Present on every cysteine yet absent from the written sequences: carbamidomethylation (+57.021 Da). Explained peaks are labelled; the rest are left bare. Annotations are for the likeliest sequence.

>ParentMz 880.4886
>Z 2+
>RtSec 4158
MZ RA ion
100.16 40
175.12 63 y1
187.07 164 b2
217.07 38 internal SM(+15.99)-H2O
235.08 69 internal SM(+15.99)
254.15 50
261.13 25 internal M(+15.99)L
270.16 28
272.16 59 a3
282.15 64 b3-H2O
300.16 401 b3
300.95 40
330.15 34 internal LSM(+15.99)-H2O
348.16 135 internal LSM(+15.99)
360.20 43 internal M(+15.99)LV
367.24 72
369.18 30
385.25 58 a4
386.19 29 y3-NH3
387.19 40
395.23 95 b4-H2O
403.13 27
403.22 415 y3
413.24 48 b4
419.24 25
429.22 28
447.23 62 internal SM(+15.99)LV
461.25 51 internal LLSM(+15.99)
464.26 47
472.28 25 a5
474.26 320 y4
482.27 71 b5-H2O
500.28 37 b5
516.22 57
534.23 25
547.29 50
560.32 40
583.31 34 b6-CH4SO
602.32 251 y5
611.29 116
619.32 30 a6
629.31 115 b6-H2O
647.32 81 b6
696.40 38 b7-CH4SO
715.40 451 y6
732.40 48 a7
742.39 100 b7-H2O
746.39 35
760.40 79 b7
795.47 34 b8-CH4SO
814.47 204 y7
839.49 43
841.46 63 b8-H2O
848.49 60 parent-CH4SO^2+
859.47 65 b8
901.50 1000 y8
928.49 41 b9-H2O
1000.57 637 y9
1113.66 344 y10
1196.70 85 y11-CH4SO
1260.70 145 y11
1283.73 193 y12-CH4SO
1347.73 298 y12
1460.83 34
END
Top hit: EGLLSM(+15.99)LVSVLQAPMR
Conf.: 99%
PTMs: oxidation on M6
Molecular formula: C76H134N20O23S2
Calculated mass: 1758.9372 Da
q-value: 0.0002
Protein: Large ribosomal subunit protein uL10 (rplJ, A0A1D2L463)
Taxon: Brochothrix thermosphacta
Residues the ladder does not order: E1-G2, P14-M15

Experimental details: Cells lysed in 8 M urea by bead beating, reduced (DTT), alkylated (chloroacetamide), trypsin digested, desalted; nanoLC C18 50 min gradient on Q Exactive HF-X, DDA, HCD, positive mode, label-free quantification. Conditions of this sample: material: bacterial cells; medium: meat simulation medium; time: exponential growth phase. Peptides were generated by digestion with trypsin. Fragment spectra were generated by HCD and measured on Q Exactive HF-X.